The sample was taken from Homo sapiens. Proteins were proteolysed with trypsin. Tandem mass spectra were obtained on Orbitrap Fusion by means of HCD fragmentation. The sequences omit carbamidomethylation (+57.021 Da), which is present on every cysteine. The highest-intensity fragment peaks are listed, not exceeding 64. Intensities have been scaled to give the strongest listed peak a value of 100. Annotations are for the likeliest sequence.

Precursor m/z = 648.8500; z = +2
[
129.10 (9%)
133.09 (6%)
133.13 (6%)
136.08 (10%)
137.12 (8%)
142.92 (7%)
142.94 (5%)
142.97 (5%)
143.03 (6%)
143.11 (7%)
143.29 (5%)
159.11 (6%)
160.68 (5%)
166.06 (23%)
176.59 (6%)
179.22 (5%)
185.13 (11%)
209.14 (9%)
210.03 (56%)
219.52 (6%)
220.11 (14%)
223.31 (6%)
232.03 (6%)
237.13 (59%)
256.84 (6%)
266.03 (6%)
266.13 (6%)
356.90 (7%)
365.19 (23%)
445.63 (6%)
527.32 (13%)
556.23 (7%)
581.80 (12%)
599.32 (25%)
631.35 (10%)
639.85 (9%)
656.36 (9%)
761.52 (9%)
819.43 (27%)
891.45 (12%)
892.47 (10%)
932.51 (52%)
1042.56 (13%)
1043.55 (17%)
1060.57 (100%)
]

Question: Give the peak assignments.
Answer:
y1: 185.13
y4: 527.32
y5: 656.36
y6: 819.43
y7: 932.51
y8: 1060.57
y9++: 599.32
b2: 237.13
b3: 365.19
y8-H2O: 1042.56
y8-NH3: 1043.55
a2: 209.14
precursor-H2O++: 639.85
internal-HQ: 266.13
Imm-Y: 136.08

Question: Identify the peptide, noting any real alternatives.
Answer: VHQLYETIQR[Label:13C(6)15N(4)]
Probability correct: 99%

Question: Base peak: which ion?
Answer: The annotation at m/z 1060.57 is y8, which stands for the last 8 residues (QLYETIQR), charge 1+.